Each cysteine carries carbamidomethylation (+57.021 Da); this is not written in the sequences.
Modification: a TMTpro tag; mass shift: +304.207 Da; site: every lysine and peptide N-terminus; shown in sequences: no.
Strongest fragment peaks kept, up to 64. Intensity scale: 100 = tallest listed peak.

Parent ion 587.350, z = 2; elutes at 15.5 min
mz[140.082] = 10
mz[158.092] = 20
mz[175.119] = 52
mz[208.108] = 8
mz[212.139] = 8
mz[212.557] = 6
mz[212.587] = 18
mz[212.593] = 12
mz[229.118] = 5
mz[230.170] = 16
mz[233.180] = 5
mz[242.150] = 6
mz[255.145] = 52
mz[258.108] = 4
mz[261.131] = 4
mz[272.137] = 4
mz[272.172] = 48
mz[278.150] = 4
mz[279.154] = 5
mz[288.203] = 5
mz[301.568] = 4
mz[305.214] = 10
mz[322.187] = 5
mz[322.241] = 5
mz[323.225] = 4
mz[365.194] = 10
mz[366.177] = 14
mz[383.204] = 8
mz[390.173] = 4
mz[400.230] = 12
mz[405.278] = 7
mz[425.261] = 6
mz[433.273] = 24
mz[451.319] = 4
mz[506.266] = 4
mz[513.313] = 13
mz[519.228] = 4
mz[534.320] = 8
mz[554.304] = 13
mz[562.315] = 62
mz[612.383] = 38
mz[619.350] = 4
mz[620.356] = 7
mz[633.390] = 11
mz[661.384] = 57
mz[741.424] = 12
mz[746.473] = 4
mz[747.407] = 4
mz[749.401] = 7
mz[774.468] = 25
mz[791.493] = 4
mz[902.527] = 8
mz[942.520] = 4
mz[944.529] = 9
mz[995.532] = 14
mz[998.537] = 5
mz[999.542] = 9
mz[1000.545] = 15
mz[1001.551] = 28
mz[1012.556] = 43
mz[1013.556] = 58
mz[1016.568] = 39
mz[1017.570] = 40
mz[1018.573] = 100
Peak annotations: 175.119: y1; 272.172: y2; 400.230: y3; 513.313: y4; 612.383: y5; 741.424: y6; 433.273: b1; 562.315: b2; 661.384: b3; 774.468: b4; 902.527: b5; 158.092: y1-NH3; 255.145: y2-NH3; 383.204: y3-NH3; 405.278: a1; 534.320: a2; 633.390: a3; 746.473: a4; 229.118: int. EV; 242.150: int. IQ; 305.214: intact tag
Putative IDs: {"QEVIQPR": "almost certain"}
PTMs: only the fixed ones
Elemental formula: C45[13C]7H89N13[15N]2O15
Monoisotopic mass: 1172.6838 Da
Observed mass: 1172.685 Da
Residues the ladder does not order: none

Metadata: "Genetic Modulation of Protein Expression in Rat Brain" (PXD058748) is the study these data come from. Organism of origin: Rattus norvegicus. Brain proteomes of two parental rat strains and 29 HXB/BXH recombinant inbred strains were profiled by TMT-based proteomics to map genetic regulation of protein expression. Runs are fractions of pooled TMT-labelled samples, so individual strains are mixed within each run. The sample: material: whole brain. Proteins were digested with trypsin. MS2 spectra: HCD, acquired on Orbitrap Fusion.